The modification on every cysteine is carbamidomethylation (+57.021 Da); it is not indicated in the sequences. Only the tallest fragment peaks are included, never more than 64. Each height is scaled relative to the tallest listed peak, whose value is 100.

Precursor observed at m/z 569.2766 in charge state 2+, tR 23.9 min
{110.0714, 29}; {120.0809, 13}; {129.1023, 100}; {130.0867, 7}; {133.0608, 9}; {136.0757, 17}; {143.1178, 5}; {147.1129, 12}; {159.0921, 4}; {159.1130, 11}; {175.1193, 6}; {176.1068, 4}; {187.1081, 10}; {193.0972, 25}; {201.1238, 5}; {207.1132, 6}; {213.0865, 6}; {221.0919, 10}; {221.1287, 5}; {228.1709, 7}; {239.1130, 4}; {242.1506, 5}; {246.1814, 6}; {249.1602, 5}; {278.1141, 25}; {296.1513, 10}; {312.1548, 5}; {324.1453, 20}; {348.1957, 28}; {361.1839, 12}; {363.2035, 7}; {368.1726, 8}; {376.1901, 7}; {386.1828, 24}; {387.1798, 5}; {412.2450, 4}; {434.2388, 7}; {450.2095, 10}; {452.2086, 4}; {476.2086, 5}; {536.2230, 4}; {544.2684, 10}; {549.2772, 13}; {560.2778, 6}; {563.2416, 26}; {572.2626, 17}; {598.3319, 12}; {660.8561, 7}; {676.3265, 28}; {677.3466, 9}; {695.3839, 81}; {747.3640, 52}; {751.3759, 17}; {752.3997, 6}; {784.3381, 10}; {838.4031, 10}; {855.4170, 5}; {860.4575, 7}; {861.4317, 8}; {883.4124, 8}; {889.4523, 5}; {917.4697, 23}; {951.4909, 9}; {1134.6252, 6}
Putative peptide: GYGLAISN(+0.98)GER
How sure: 90%
Mods: deamidation on N8 | Molecular formula: C48H76N14O18 | Calculated mass: 1136.5462 Da | Precursor error: -6.6 ppm | Share of listed intensity explained: 27% | Bond coverage: 8 of 10 | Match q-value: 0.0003 | Measured neutral mass: 1136.539 Da | Residues the ladder does not order: G1-Y2, G9-E10
Marked peaks: 175.1193 = y1+, 361.1839 = y3+, 476.2086 = y4+, 563.2416 = y5+, 676.3265 = y6+, 747.3640 = y7+, 917.4697 = y9+, 221.0919 = b2+, 278.1141 = b3+, 193.0972 = a2+, 560.2778 = p-H2O++, 242.1506 = internal GLA, 136.0757 = Imm-Y

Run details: Sample organism: Scophthalmus maximus. The sample: material: liver lipid droplets; time: 48 hours post-injection; treatment: PBS injection (control). Peptides were generated by digestion with trypsin. The spectra come from Q Exactive HF, and fragmentation was by HCD.